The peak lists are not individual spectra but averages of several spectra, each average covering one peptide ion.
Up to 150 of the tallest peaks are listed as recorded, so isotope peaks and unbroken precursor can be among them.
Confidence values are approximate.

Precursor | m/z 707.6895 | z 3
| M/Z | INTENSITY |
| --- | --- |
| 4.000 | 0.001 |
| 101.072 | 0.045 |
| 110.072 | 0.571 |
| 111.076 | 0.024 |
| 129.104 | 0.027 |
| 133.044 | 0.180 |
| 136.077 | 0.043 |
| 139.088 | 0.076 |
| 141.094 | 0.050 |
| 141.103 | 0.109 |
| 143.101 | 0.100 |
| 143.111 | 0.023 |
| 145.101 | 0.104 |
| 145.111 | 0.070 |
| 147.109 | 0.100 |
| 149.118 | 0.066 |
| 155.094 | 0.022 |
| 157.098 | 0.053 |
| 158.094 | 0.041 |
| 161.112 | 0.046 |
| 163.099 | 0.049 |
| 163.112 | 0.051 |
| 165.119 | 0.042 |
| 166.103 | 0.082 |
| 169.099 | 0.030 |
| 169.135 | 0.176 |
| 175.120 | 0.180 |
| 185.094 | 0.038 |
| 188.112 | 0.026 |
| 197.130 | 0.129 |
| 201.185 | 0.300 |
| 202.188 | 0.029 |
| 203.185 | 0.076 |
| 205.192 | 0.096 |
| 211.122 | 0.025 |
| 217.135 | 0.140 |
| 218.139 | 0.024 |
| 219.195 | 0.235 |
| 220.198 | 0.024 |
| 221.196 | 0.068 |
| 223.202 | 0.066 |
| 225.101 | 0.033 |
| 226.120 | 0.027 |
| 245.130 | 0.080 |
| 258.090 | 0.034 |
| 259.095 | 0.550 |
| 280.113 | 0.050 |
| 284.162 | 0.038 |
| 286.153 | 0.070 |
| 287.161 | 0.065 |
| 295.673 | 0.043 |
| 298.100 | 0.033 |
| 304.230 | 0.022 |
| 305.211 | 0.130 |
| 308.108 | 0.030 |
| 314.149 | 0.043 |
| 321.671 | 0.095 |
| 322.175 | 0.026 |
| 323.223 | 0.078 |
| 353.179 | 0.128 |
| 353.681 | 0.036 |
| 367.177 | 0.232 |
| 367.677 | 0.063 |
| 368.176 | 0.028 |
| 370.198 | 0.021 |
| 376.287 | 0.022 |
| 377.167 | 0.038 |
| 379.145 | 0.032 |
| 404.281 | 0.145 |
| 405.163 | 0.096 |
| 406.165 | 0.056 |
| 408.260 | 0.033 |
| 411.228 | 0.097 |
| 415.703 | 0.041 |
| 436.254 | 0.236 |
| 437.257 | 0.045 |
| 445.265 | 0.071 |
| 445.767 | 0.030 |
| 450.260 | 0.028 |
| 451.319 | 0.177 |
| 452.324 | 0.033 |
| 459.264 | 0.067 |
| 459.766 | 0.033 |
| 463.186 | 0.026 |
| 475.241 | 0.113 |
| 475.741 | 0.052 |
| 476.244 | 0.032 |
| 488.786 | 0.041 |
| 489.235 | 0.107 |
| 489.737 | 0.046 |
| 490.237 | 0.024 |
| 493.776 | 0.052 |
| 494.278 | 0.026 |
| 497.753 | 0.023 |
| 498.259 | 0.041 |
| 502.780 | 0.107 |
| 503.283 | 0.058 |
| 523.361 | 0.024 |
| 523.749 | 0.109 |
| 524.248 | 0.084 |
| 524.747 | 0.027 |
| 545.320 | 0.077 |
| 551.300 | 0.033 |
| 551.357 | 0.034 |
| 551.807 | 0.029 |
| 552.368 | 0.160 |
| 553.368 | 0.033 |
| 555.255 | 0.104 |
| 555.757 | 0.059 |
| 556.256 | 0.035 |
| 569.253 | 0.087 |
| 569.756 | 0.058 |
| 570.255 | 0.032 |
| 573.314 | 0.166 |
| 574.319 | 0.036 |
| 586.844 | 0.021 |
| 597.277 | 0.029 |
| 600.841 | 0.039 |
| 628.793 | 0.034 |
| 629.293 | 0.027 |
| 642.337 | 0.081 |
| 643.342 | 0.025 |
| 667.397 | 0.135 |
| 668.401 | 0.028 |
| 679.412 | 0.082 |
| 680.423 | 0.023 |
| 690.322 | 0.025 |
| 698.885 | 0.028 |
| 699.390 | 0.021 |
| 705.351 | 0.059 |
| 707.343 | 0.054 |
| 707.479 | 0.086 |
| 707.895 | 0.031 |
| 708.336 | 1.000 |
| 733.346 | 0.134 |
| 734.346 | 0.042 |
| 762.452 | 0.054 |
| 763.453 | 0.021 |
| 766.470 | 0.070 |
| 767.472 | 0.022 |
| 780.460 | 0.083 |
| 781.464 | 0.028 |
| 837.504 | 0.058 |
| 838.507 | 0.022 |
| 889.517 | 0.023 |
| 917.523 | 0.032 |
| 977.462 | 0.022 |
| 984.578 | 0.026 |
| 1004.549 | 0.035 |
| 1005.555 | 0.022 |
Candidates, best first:
#1 (itraq8)-MHC(cam)PFC(cam)FAVDTK(itraq8), 99%
Modifications: an iTRAQ 8-plex tag on the N-terminus, carbamidomethylation on C3, carbamidomethylation on C6 and an iTRAQ 8-plex tag on K12
Chemical formula: C80[13C]14H145N23[15N]2O24S3
Intensity explained: 31%
Protein match: Transcriptional repressor NrdR (nrdR, P0A8D0)
Organism: Escherichia coli
Residues whose order the peaks leave open: none
Peak assignments: 110.072 [imm H] | 436.254 [b1] | 367.177 [b3++] | 133.044 [imm C(cam)] | 451.319 [y1] | 573.314 [b2] | 552.368 [y2] | 667.397 [y3] | 733.346 [b3] | 305.211 [whole tag] | 489.235 [b5++] | 405.163 [C(cam)PF internal] | 569.253 [b6++] | 545.320 [a2] | 766.470 [y4] | 287.161 [b2++] | 367.677 [b3++ M+1] | 705.351 [a3] | 837.504 [y5] | 569.756 [b6++ M+1] | 406.165 [C(cam)PF internal M+1] | 489.737 [b5++ M+1] | 437.257 [b1 M+1] | 734.346 [b3 M+1] | 415.703 [b4++] | 574.319 [b2 M+1] | 408.260 [a1] | 452.324 [y1 M+1] | 553.368 [y2 M+1] | 379.145 [C(cam)FA internal] | 570.255 [b6++ M+2] | 668.401 [y3 M+1] | 368.176 [b3++ M+2] | 984.578 [y6] | 111.076 [imm H M+1] | 490.237 [b5++ M+2] | 767.472 [y4 M+1] | 977.462 [b5] | 838.507 [y5 M+1]

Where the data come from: In terms of species, the sample is from Escherichia coli. The spectra were recorded with HCD fragmentation.